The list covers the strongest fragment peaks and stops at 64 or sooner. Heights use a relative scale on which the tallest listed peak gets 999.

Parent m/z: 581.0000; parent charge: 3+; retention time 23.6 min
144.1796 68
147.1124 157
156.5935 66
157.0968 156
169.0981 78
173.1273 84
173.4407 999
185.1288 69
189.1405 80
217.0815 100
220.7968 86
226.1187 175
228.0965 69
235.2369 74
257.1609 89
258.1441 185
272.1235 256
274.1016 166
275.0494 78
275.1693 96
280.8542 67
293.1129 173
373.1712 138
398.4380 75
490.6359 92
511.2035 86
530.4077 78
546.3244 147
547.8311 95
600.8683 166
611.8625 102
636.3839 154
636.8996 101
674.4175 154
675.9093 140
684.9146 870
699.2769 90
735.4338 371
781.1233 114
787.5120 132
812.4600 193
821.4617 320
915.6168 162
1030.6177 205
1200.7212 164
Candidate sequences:
#1 VGDTPAGIDKLKGTIQK [99%]
Modified residues: none | Theoretical neutral mass: 1739.9781 Da | Error: +0.0 ppm | Cleavages seen: 12 of 16 | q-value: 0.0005 | Taxon: Clostridioides difficile | Observed mass: 1739.978 Da | Residues the ladder does not order: G7-I8, D9-K10, G13-I15
Fragment assignments:
147.1124 → y1
157.0968 → b2
169.0981 → internal PA
217.0815 → internal DT
226.1187 → internal PAG
257.1609 → y2-18
258.1441 → y2-17
272.1235 → b3
274.1016 → internal GDT
275.1693 → y2
373.1712 → b4
546.3244 → y5
600.8683 → y11^2+
636.3839 → y12^2+
674.4175 → y6
675.9093 → y13-18^2+
684.9146 → y13^2+
735.4338 → y14^2+
787.5120 → y7
812.4600 → y16-18^2+
821.4617 → y16^2+
1030.6177 → y9
1200.7212 → y11

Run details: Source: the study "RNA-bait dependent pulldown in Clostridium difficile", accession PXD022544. This one is from Clostridioides difficile 630. The sample: strain: 630; material: cell lysate; extract: RNA-bait pull-down eluate (streptavidin beads). Proteolysis: trypsin. The instrument in this experiment was Orbitrap Fusion; ions were fragmented by HCD.